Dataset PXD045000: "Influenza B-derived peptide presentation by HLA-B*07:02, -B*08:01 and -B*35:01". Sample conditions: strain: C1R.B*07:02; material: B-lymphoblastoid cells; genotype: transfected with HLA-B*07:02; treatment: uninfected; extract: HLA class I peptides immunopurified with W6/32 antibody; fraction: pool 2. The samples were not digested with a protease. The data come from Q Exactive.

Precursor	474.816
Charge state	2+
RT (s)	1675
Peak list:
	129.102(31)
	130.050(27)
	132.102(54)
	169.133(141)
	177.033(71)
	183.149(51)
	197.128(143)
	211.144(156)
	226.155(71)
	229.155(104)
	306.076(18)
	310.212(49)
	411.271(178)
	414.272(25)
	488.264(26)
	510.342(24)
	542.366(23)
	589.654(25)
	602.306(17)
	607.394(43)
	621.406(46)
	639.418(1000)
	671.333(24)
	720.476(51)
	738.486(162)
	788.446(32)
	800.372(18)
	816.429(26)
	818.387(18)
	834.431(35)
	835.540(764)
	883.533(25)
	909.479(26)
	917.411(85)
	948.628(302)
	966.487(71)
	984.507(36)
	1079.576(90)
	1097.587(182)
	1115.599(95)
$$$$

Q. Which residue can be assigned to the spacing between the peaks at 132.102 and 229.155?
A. The interval measures 97.053 and matches proline (P), residue mass 97.053.

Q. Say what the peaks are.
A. 639.418: y6, 835.540: y8, 948.628: p, 411.271: int(PKGK), 738.486: y7, 211.144: b2, 197.128: int(PV), 169.133: int(PV-CO), 229.155: y2, 226.155: int(PK), 132.102: y1, 183.149: a2, 720.476: b7, 310.212: b3, 607.394: int(PVPKGK), 414.272: y4, 542.366: y5

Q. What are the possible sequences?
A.
- IPVPKGKPL	very strong, 99%

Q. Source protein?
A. Cancer-related nucleoside-triphosphatase (NTPCR, Q9BSD7), residues 144 to 152.

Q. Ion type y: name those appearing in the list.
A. y1, y2, y4, y5, y6, y7 and y8.